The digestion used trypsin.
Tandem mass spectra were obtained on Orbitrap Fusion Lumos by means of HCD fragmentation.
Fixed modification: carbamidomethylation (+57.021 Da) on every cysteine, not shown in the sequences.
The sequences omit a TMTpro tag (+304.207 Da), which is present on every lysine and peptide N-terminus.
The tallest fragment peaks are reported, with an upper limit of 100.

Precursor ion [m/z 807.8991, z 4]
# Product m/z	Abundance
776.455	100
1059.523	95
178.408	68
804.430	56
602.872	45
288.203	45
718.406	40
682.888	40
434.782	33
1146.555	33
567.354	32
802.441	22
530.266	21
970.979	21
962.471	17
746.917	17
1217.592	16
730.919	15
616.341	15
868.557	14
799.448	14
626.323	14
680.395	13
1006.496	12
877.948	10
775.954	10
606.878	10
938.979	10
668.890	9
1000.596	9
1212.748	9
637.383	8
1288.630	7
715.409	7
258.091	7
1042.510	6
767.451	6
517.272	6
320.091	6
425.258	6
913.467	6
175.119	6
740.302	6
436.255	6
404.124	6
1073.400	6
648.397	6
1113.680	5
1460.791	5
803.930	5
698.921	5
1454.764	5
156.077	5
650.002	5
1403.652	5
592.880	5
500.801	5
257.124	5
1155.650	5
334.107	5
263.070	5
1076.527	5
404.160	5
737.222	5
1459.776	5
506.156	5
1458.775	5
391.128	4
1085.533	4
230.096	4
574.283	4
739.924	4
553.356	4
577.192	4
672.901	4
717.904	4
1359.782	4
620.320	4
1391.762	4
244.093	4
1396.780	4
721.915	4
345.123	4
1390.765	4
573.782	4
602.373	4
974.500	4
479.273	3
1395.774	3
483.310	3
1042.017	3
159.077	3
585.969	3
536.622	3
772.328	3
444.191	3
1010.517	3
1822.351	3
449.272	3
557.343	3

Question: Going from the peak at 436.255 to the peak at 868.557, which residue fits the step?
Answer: The interval measures 432.302 and matches lysine (K) with a TMTpro tag, residue mass 432.302.

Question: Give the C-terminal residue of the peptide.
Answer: The residue is arginine (R).

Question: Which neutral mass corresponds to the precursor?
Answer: From (m/z − 1.00728) × 4 we get 3227.567 Da.

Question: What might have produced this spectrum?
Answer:
1. MKPPAACAGDM(ox)ADAASPCSVVNDLR (99%)

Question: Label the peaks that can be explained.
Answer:
159.08 int. AS
175.12 y1
230.10 int. PC-CO
244.09 int. AGD
258.09 int. PC
263.07 int. DM(ox)
288.20 y2
320.09 int. GDM(ox)
334.11 int. DM(ox)A
345.12 int. SPC
391.13 int. AGDM(ox)
404.12 int. CAGD
434.78 b2^2
436.26 b1
444.19 int. PCSV
483.31 b3^2
517.27 y4
530.27 y9^2
567.35 b5^2
573.78 y10^2
574.28 y10^2+i
602.87 b6^2
616.34 y5
682.89 b7^2
715.41 y6
718.41 b8^2
746.92 b9^2
802.44 y7
804.43 b10^2
868.56 b2
877.95 b11^2
913.47 b12^2
962.47 y8
970.98 b13^2
1006.50 b14^2
1042.02 b15^2
1042.51 b15^2+i
1059.52 y9
1076.53 b16-H2O^2
1085.53 b16^2
1146.56 y10
1217.59 y11
1288.63 y12
1403.65 y13

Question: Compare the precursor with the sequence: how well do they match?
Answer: The m/z should be 807.8996 in theory, so the error is -0.6 ppm.

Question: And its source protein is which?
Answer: Thimet oligopeptidase (THOP1, P52888), residues 1 to 25.

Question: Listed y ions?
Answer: y1, y2, y4, y5, y6, y7, y8, y9, y10, y11, y12 and y13.